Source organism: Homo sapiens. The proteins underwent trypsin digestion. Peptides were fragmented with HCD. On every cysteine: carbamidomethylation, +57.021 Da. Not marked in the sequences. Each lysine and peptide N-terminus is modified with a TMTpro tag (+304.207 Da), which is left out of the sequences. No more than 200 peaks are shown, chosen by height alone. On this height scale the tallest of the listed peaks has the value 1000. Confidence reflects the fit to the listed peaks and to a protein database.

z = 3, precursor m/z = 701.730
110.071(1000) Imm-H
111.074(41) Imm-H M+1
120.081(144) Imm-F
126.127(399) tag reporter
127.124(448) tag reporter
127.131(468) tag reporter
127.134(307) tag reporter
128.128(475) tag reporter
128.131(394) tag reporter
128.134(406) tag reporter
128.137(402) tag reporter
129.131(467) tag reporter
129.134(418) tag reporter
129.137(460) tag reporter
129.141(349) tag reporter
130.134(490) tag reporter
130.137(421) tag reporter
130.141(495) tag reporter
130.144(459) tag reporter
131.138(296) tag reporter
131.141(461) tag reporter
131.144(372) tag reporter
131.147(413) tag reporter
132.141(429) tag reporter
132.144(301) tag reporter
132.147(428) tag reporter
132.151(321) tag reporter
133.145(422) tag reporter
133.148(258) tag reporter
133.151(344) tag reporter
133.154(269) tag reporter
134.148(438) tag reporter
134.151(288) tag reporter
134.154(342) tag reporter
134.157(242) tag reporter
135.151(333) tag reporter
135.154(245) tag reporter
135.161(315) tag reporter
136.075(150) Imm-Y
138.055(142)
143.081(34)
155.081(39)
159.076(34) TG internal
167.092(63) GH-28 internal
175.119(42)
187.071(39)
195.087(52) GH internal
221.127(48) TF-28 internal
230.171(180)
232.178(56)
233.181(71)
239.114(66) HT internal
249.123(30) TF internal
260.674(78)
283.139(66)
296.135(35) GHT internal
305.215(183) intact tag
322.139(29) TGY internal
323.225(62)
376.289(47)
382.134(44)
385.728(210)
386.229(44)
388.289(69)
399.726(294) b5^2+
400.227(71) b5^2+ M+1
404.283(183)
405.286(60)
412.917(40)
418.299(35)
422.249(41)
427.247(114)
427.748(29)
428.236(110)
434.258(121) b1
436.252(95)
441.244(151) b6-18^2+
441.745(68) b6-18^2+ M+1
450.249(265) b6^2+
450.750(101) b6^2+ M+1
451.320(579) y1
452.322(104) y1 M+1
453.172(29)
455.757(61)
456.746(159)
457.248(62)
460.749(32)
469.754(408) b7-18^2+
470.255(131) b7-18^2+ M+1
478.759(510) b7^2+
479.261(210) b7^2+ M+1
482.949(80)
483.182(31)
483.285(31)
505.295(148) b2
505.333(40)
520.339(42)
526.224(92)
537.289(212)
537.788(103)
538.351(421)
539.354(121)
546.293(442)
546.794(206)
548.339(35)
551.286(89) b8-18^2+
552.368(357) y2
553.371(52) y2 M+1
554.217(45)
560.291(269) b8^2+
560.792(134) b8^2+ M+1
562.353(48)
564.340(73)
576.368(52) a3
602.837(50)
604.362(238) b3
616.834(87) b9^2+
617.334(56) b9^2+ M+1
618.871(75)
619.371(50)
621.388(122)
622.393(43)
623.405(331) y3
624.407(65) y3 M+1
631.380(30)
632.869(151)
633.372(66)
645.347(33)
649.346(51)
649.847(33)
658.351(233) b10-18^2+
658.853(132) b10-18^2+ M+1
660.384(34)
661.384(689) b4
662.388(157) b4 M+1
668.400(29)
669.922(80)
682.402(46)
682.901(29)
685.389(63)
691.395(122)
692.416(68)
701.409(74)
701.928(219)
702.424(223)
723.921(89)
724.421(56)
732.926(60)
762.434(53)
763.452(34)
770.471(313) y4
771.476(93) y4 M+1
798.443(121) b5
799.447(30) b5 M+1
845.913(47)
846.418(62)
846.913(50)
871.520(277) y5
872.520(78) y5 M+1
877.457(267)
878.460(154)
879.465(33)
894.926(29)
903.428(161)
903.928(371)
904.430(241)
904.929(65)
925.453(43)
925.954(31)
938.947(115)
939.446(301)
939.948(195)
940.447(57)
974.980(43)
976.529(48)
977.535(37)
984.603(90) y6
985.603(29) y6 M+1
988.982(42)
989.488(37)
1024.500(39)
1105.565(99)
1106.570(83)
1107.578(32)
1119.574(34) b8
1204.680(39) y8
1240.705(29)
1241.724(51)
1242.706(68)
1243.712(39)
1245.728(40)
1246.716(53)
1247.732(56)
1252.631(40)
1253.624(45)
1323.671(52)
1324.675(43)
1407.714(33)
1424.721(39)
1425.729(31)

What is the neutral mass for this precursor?
The m/z less the proton mass (1.00728), all multiplied by 3, is 2102.168 Da.

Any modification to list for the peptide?
None.

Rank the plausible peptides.
EAVGHTGYLTFATK
Certainty: secure, 99%

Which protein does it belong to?
tRNA (adenine(58)-N(1))-methyltransferase catalytic subunit TRMT61A (TRMT61A, Q96FX7), residues 273 to 286.